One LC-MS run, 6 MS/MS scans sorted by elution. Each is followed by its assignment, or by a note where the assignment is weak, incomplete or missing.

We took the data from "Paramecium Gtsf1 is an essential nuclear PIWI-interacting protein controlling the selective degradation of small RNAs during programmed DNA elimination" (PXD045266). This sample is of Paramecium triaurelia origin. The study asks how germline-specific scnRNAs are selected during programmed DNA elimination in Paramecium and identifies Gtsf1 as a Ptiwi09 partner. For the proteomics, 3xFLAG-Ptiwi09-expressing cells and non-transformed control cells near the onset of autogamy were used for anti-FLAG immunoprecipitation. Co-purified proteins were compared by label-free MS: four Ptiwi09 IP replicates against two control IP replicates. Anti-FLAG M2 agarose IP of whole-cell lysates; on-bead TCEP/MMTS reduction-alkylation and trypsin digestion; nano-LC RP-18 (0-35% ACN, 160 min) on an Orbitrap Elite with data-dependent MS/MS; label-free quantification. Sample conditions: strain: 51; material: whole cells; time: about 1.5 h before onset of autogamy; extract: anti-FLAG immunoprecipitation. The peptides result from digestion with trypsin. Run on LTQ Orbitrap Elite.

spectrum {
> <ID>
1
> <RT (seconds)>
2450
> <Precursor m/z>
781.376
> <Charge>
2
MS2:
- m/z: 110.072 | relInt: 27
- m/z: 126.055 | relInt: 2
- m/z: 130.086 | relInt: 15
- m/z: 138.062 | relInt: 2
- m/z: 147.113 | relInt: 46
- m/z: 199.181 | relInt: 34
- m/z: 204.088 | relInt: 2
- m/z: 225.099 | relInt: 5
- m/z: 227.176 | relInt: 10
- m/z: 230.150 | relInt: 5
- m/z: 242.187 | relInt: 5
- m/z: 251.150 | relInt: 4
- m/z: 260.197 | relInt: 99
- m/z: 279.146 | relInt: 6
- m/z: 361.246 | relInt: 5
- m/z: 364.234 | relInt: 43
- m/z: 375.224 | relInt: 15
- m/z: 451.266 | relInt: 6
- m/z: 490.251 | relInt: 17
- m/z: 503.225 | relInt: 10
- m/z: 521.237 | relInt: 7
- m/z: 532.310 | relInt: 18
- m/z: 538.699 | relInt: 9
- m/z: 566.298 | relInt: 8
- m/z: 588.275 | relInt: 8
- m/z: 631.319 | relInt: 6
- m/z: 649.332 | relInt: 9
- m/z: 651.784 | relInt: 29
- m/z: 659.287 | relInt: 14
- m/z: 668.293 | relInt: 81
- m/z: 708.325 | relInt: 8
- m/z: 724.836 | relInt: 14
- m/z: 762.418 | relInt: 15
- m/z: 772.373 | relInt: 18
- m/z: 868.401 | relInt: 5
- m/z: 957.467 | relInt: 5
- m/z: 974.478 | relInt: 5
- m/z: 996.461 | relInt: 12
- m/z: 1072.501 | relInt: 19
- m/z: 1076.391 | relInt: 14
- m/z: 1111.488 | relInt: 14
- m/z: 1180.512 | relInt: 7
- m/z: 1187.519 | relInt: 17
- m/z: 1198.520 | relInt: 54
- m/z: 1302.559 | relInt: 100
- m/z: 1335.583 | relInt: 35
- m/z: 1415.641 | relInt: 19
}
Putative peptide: IIHSDQAGLDDDIK + a sodium ion in place of a proton (+21.982 Da) (site open) [probable, 90%]
Peaks accounted for:
y1+: 147.11
y2+: 260.20
y3+: 375.22
y4+: 490.25
y8+: 868.40
y9+: 996.46
y10+: 1111.49
y11+: 1198.52
y12+: 1335.58
y12++: 668.29
y13++: 724.84
b2+: 227.18
b3+: 364.23
b4+: 451.27
b5+: 566.30
b10+: 1072.50
b12+: 1302.56
b12++: 651.78
b13+: 1415.64
b13++: 708.33
y1-NH3+: 130.09
y2-H2O+: 242.19
y11-H2O+: 1180.51
y12-H2O++: 659.29
a2+: 199.18
precursor-H2O++: 772.37
int. HS: 225.10
int. IH: 251.15
imm(H): 110.07

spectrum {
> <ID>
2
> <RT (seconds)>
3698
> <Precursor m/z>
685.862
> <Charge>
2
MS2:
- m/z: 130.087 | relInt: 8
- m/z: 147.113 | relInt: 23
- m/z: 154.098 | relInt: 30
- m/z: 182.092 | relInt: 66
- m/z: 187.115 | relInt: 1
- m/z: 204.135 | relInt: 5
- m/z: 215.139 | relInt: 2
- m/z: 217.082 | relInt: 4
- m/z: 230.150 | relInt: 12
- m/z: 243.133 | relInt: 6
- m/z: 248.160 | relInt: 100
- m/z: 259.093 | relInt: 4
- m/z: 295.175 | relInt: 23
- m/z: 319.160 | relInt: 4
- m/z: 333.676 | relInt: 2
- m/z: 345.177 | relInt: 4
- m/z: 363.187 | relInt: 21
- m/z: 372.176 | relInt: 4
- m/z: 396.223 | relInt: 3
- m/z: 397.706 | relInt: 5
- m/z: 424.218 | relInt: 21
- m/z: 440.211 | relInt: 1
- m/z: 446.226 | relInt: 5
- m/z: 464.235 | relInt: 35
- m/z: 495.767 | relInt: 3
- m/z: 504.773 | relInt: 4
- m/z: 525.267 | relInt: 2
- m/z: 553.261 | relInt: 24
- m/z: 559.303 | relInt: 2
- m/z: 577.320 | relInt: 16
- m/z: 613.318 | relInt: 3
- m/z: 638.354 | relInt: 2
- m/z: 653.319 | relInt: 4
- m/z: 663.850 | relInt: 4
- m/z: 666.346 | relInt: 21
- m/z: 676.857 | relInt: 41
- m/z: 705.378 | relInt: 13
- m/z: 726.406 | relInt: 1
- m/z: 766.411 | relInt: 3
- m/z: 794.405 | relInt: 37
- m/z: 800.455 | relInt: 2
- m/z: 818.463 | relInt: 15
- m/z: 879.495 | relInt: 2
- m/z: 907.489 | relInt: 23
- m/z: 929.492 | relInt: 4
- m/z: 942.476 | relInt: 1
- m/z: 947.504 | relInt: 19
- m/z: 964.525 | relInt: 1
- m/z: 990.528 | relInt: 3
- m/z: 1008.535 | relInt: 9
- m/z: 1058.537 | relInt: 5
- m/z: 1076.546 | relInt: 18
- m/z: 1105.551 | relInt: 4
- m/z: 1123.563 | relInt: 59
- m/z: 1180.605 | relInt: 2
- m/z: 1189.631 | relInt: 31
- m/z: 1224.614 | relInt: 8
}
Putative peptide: no peptide assigned

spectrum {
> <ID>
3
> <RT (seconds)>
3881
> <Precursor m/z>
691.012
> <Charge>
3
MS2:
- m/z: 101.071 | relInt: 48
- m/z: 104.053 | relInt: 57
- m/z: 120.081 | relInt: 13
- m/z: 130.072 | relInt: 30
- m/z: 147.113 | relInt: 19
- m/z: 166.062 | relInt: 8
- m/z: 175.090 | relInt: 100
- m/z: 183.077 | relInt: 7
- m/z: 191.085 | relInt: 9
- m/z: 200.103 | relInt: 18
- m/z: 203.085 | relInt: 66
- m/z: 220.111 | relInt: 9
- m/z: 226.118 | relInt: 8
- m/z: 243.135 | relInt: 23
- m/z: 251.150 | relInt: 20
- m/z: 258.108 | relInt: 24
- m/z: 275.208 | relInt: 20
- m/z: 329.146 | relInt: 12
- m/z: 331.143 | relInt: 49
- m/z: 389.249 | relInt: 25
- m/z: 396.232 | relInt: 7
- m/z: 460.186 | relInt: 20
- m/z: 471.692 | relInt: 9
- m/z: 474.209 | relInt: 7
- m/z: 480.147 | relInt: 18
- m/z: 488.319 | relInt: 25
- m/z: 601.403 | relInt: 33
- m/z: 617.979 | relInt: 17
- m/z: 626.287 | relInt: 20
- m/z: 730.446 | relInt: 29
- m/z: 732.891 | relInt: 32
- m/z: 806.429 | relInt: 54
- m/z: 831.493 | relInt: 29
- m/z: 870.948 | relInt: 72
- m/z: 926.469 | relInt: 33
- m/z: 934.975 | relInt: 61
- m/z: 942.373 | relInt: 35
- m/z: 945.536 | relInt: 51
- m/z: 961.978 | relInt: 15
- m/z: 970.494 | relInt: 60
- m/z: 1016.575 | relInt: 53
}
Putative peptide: not identified

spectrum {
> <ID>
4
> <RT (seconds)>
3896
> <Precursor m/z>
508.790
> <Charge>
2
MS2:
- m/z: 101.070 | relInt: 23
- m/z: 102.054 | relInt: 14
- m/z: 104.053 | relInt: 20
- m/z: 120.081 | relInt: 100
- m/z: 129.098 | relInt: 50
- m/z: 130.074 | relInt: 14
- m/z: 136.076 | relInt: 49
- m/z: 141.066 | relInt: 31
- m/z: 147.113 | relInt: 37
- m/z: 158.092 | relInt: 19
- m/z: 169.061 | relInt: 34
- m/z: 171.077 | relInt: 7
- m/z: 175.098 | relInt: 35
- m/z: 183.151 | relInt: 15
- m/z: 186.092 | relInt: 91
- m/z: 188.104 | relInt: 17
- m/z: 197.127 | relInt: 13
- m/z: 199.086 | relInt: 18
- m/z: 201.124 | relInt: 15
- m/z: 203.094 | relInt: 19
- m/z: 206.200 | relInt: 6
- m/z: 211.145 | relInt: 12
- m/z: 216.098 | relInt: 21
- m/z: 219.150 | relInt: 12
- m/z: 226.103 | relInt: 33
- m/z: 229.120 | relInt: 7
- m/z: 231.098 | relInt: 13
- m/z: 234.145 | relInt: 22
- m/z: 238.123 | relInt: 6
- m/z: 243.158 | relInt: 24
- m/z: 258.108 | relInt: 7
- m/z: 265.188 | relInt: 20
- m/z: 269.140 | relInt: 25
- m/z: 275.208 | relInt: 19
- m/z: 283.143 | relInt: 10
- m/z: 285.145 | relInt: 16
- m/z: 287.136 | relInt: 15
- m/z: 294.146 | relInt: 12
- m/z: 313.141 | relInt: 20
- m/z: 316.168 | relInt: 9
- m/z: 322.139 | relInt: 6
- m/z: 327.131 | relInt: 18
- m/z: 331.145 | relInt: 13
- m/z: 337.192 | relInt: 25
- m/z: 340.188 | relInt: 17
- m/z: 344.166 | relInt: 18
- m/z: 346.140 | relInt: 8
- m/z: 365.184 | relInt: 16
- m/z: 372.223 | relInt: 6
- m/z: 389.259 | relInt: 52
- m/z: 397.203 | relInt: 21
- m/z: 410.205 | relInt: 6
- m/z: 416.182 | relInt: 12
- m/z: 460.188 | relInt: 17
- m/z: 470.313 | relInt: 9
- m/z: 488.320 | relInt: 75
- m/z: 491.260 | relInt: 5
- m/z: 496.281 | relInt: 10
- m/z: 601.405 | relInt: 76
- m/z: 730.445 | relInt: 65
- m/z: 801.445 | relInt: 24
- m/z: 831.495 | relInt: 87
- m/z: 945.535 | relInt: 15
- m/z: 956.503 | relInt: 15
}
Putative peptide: ANTEIVNKK [confident, 99%]
Matched intensity: 31%; Backbone bonds with an ion: 7 of 8
Peaks accounted for:
y1+: 147.11
y2+: 275.21
y4+: 488.32
y5+: 601.41
y6+: 730.45
y7+: 831.50
y8+: 945.54
b3+: 287.14
b4+: 416.18
y3-NH3+: 372.22
b2-NH3+: 169.06
a2+: 158.09
imm(E): 102.05

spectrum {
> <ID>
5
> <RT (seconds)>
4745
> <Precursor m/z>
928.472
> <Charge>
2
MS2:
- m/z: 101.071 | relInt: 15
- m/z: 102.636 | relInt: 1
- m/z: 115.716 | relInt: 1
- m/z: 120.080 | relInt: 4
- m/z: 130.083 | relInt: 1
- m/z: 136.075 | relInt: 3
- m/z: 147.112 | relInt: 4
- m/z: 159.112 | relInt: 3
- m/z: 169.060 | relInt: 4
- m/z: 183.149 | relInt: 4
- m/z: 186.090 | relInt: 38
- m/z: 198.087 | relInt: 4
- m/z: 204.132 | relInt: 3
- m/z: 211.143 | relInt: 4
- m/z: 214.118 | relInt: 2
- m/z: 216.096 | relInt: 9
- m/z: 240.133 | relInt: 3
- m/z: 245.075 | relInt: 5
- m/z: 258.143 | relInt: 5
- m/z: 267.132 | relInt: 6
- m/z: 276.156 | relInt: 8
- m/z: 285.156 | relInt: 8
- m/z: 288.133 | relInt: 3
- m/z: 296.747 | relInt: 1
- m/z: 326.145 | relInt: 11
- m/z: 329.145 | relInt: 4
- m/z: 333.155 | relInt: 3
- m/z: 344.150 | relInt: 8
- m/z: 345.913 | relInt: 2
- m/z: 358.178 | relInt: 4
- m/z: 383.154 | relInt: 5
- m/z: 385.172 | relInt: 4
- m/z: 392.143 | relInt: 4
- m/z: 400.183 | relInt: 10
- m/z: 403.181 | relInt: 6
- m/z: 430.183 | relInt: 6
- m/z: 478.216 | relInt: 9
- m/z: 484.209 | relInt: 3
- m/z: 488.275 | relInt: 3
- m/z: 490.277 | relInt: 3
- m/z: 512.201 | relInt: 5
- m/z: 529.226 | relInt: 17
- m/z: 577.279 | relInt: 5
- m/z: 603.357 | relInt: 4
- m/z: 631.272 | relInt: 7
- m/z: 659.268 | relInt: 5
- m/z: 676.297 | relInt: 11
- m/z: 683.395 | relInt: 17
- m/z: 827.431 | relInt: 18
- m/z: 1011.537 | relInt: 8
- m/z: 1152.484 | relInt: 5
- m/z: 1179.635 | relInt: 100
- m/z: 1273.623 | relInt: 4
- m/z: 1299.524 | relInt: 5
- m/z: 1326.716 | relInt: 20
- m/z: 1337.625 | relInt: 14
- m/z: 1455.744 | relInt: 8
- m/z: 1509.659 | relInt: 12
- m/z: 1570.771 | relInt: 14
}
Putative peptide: ANVDEFPAAIHIVSDEK isolated at M+1 [probable, 90%]
Matched intensity: 66%; Backbone bonds with an ion: 11 of 16
Peaks accounted for:
y1+: 147.11
y2+: 276.16
y4+: 478.22
y5+: 577.28
y7+: 827.43
y9+: 1011.54
y11+: 1179.64
y12+: 1326.72
y13+: 1455.74
y14+: 1570.77
b2+: 186.09
b3+: 285.16
b4+: 400.18
b5+: 529.23
b6+: 676.30
y2-H2O+: 258.14
b2-NH3+: 169.06
b4-NH3+: 383.15
b5-NH3+: 512.20
b6-NH3+: 659.27
int. NV: 214.12
int. PAA: 240.13
int. DE: 245.08
int. NVD: 329.15
int. DEF: 392.14
int. PAAIH: 490.28
int. PAAIHI: 603.36
imm(F): 120.08

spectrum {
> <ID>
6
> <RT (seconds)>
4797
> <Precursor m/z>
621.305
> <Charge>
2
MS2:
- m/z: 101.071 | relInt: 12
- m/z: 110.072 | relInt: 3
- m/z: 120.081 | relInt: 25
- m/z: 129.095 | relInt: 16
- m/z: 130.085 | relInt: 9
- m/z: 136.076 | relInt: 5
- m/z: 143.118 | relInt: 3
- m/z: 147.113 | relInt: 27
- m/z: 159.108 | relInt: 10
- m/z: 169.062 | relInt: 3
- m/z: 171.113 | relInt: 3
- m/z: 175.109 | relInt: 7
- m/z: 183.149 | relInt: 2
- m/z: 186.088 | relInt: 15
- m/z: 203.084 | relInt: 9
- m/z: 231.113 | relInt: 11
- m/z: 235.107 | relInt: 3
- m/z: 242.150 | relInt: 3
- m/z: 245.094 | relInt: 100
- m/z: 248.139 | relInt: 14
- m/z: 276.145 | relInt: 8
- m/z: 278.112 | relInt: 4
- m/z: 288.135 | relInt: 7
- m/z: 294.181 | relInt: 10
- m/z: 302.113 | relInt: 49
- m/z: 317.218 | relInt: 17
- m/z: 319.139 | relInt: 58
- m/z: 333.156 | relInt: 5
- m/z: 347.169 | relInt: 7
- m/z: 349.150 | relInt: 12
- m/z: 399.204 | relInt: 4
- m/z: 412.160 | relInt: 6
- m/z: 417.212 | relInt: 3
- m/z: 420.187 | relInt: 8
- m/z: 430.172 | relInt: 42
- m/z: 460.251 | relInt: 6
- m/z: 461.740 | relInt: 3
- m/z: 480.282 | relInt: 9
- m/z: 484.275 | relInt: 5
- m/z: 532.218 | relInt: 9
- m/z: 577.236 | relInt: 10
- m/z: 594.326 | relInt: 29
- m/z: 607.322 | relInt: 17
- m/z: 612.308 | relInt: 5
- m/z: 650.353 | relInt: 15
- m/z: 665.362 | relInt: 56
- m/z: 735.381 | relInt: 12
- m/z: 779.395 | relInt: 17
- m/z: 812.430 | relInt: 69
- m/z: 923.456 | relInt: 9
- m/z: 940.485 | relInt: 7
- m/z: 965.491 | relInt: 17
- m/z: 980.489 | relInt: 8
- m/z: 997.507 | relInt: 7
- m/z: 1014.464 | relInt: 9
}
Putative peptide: FN[Ammonia-loss]GQFANYAVK [possible, 40%]
Peaks accounted for:
y1+: 147.11
y3+: 317.22
y4+: 480.28
y5+: 594.33
y6+: 665.36
y7+: 812.43
y8+: 940.49
y9+: 997.51
b2+: 245.09
b3+: 302.11
b4+: 430.17
b5+: 577.24
y1-NH3+: 130.09
y8-NH3+: 923.46
y9-NH3+: 980.49
b4-H2O+: 412.16
int. AV-CO: 143.12
int. AV: 171.11
int. GQ: 186.09
int. YA: 235.11
int. NY: 278.11
int. GQF: 333.16
int. QFA: 347.17
int. ANY: 349.15
int. ANYA: 420.19
imm(Q): 101.07
imm(F): 120.08
imm(Y): 136.08